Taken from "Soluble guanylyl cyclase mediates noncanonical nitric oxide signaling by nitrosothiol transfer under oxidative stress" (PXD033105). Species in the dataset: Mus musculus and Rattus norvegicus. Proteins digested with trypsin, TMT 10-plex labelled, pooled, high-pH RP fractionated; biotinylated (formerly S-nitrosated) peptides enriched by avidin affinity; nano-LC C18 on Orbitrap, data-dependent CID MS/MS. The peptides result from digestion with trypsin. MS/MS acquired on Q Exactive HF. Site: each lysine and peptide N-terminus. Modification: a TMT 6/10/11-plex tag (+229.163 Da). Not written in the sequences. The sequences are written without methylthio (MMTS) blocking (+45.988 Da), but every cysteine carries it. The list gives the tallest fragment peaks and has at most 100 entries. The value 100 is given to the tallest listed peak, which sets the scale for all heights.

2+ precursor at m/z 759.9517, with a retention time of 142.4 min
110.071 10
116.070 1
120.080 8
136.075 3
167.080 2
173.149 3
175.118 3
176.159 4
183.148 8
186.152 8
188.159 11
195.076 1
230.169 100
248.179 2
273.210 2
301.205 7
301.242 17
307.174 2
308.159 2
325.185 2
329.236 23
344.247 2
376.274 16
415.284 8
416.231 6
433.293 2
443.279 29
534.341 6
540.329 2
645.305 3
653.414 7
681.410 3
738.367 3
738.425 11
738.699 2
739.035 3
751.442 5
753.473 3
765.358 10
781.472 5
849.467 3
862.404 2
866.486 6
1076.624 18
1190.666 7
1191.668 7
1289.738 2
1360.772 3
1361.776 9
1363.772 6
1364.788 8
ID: VNPIQGFSAK
Conf.: 99%
Modified residues: only the fixed ones
Calculated monoisotopic mass: 1517.8972 Da
Intensity explained: 69%
Backbone bonds with an ion: 8 of 9
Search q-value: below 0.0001
Peak labels:
m/z 120.080: Imm-F
m/z 230.169: whole tag
m/z 301.242: a1+
m/z 325.185: int NPI
m/z 329.236: b1+
m/z 376.274: y1+
m/z 415.284: a2+
m/z 443.279: b2+
m/z 534.341: y3+
m/z 540.329: b3+
m/z 653.414: b4+
m/z 681.410: y4+
m/z 738.425: y5+
m/z 751.442: precursor-NH3++
m/z 753.473: a5+
m/z 781.472: b5+
m/z 849.467: y6-NH3+
m/z 866.486: y6+
m/z 1076.624: y8+
m/z 1190.666: y9+
m/z 1191.668: y9+ M+1